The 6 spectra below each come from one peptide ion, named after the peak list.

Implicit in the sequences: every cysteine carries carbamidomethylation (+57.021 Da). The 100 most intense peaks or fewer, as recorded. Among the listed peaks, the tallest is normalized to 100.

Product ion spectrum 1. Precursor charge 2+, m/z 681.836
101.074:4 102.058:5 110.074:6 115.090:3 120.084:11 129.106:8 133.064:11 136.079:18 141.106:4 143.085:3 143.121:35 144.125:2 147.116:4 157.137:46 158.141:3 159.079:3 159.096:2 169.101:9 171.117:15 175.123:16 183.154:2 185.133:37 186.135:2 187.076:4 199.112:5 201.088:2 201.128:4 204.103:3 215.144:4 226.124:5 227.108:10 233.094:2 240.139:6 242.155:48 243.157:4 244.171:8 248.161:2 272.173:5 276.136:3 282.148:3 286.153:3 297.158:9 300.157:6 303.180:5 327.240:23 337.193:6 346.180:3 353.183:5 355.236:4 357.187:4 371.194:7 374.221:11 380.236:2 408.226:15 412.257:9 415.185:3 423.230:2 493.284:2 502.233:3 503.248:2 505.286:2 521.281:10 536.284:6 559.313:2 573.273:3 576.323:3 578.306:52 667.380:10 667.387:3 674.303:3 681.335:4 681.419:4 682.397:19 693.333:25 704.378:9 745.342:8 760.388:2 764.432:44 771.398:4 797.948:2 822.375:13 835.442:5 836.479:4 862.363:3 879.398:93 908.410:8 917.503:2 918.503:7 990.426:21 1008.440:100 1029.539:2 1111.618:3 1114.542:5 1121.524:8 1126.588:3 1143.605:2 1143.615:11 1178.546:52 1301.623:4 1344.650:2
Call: ALGIEGEDGFAQR, secure, 99%
Modifications: none | Chemical formula: C58H91N17O21 | Backbone bonds with an ion: 9 of 12 | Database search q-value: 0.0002 | Species: Streptomyces rimosus
Interpreted peaks: 276.136 -> int GFA, 282.148 -> int GIE-H2O, 286.153 -> y2-NH3, 300.157 -> int GIE, 303.180 -> y2, 327.240 -> a4, 355.236 -> b4, 357.187 -> y3-NH3, 521.281 -> y4, 578.306 -> y5, 693.333 -> y6, 822.375 -> y7, 862.363 -> y8-NH3, 879.398 -> y8, 990.426 -> y9-H2O, 1008.440 -> y9, 1121.524 -> y10, 1178.546 -> y11

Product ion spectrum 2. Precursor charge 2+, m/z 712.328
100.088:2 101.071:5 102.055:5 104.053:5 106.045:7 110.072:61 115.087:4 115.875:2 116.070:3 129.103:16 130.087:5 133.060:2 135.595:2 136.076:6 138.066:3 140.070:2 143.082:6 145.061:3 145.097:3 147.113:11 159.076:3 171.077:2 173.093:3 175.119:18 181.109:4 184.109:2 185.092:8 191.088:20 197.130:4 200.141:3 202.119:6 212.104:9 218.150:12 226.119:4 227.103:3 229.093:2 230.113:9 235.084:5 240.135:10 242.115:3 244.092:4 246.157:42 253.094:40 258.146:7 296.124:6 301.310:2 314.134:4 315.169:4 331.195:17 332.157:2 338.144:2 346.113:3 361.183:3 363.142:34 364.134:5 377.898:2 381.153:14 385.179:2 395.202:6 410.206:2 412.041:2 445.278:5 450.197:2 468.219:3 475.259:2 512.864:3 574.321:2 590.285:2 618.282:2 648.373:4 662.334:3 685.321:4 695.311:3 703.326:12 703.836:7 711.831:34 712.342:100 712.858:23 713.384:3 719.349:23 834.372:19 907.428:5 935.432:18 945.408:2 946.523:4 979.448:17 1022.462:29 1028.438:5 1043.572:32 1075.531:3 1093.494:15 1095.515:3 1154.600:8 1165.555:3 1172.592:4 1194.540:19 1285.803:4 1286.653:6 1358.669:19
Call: QTTASTDGGMIDAR, secure, 99%
Modifications: none | Chemical formula: C55H94N18O24S | Backbone bonds with an ion: 10 of 13 | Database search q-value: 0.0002 | Species: Streptomyces rimosus
Interpreted peaks: 101.071 -> a1, 104.053 -> imm. M, 175.119 -> y1, 202.119 -> a2, 212.104 -> b2-H2O, 230.113 -> b2, 246.157 -> y2, 314.134 -> b3-NH3, 361.183 -> y3, 385.179 -> b4-NH3, 468.219 -> y9²⁺, 590.285 -> b6, 662.334 -> y6, 703.326 -> precursor-H2O²⁺, 719.349 -> y7, 834.372 -> y8, 935.432 -> y9, 1022.462 -> y10, 1093.494 -> y11, 1194.540 -> y12

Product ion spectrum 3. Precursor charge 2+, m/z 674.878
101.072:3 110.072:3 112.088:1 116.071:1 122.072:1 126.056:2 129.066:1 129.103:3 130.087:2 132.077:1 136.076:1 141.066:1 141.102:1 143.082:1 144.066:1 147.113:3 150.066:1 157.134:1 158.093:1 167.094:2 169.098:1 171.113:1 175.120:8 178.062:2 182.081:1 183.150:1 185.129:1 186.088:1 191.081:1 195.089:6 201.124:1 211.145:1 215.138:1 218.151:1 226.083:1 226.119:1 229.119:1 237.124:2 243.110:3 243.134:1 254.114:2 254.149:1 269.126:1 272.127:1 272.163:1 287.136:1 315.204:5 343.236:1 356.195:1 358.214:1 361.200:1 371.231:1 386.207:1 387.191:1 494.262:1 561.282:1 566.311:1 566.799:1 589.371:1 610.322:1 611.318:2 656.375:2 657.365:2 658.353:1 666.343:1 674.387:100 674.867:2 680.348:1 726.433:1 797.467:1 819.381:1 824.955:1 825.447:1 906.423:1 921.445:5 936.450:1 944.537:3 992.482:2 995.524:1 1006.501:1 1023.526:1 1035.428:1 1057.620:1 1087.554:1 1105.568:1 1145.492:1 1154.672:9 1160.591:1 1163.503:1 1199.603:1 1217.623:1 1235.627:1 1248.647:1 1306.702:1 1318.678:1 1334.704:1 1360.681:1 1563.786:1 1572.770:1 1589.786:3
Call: GHPLFAHVTLTR, secure, 99%
Modifications: none | Chemical formula: C62H97N19O15 | Backbone bonds with an ion: 7 of 11 | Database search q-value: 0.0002 | Species: Streptomyces rimosus
Interpreted peaks: 110.072 -> imm. H, 112.088 -> imm. R-NH3, 158.093 -> y1-NH3, 167.094 -> a2, 175.120 -> y1, 195.089 -> b2, 358.214 -> int PLF, 566.311 -> int PLFAH, 589.371 -> y5, 726.433 -> y6, 797.467 -> y7, 944.537 -> y8, 1057.620 -> y9, 1154.672 -> y10

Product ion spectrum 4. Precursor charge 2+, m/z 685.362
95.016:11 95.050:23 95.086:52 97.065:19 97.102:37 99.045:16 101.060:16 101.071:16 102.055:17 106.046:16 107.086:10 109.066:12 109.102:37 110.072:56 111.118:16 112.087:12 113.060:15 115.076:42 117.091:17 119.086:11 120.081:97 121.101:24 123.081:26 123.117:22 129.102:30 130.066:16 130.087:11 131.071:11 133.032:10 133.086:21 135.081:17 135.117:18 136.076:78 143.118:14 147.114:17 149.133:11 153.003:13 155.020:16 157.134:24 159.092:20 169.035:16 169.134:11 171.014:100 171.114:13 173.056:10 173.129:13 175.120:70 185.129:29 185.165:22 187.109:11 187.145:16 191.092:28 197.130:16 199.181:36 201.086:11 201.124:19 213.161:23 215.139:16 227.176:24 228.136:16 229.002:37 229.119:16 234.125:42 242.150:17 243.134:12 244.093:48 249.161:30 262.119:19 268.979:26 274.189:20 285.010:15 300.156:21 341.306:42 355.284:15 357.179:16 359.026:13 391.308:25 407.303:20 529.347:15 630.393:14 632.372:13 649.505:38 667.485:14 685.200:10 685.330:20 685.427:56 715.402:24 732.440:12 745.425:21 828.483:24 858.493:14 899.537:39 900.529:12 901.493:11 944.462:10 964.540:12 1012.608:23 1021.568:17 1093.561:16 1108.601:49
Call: NFSYLDTQLLR, secure, 99%
Modifications: none | Chemical formula: C62H96N16O19 | Backbone bonds with an ion: 6 of 10 | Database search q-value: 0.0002 | Species: Streptomyces rimosus
Interpreted peaks: 101.071 -> imm. Q, 112.087 -> imm. R-NH3, 120.081 -> imm. F, 136.076 -> imm. Y, 175.120 -> y1, 234.125 -> a2, 262.119 -> b2, 529.347 -> y4, 630.393 -> y5, 745.425 -> y6, 1021.568 -> y8, 1108.601 -> y9

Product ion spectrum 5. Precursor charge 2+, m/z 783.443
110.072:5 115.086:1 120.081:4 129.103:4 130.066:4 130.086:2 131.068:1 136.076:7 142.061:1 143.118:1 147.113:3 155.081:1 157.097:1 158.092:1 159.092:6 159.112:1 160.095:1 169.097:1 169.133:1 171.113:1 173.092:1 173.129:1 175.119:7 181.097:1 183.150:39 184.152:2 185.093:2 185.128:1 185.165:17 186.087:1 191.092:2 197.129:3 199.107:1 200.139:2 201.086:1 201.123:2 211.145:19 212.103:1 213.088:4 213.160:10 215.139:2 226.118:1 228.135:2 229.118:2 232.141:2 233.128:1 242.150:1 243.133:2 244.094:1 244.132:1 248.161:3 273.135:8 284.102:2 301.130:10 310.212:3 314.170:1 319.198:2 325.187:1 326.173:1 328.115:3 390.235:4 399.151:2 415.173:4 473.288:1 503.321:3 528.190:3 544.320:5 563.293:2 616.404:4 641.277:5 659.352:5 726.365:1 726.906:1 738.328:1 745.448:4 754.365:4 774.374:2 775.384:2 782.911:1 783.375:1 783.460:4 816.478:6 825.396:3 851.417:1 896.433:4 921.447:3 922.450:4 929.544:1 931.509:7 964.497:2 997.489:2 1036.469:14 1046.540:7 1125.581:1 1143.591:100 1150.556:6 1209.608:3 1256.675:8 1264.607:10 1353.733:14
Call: IVPLPDDAELLAATK, secure, 99%
Modifications: none | Chemical formula: C71H120N16O23 | Backbone bonds with an ion: 14 of 14 | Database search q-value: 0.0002 | Species: Streptomyces rimosus
Interpreted peaks: 129.103 -> y1-H2O, 130.086 -> y1-NH3, 147.113 -> y1, 155.081 -> int AT-H2O, 169.133 -> int VP-CO, 173.092 -> int AT, 183.150 -> int PL-CO, 184.152 -> int PL-CO M+1, 185.093 -> int PD-CO, 185.128 -> int LA, 185.165 -> a2, 197.129 -> int VP, 201.086 -> int AE, 211.145 -> int PL, 213.088 -> int PD, 213.160 -> b2, 215.139 -> int EL-CO, 243.133 -> int EL, 248.161 -> y2, 310.212 -> b3, 314.170 -> int AEL, 319.198 -> y3, 326.173 -> int LPD, 328.115 -> int PDD, 390.235 -> y4, 399.151 -> int PDDA, 503.321 -> y5, 563.293 -> y11-H2O²⁺, 616.404 -> y6, 641.277 -> int PDDAEL, 726.906 -> y14²⁺, 745.448 -> y7, 816.478 -> y8, 931.509 -> y9, 1046.540 -> y10, 1125.581 -> y11-H2O, 1143.591 -> y11, 1256.675 -> y12, 1353.733 -> y13

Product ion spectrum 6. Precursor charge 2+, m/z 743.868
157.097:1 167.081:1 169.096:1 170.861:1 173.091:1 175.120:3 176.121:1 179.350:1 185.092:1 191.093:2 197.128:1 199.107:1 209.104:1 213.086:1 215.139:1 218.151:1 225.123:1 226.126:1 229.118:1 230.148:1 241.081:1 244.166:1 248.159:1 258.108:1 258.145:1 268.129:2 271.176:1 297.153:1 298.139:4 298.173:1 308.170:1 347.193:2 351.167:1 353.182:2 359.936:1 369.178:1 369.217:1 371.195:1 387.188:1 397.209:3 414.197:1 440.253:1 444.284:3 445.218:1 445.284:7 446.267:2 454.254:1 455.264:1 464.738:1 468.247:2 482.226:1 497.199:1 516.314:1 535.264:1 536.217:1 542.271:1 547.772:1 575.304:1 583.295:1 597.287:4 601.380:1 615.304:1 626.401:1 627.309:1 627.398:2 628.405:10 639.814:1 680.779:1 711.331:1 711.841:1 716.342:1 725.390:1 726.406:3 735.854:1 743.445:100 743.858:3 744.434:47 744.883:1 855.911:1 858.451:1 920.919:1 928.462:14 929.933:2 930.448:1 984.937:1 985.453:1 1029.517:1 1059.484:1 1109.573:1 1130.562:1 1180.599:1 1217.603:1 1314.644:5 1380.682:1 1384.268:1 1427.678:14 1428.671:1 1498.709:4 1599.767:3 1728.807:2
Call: TAPSTTPFTEAHAR, secure, 99%
Modifications: none | Chemical formula: C64H99N19O22 | Backbone bonds with an ion: 8 of 13 | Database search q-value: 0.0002 | Species: Streptomyces rimosus
Interpreted peaks: 173.091 -> b2, 175.120 -> y1, 176.121 -> y1 M+1, 454.254 -> y4, 464.738 -> y8²⁺, 583.295 -> y5, 928.462 -> y8, 1029.517 -> y9, 1130.562 -> y10, 1217.603 -> y11, 1314.644 -> y12

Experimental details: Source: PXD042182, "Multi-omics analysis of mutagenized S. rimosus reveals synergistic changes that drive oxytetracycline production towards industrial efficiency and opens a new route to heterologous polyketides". Sample source (organism): Streptomyces rimosus subsp. rimosus. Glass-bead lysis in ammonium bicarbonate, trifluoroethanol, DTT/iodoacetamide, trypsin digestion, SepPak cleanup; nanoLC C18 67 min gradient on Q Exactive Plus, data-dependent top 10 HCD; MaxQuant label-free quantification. Digested with trypsin. Charge deconvolution was applied to those fragments whose charge was readable.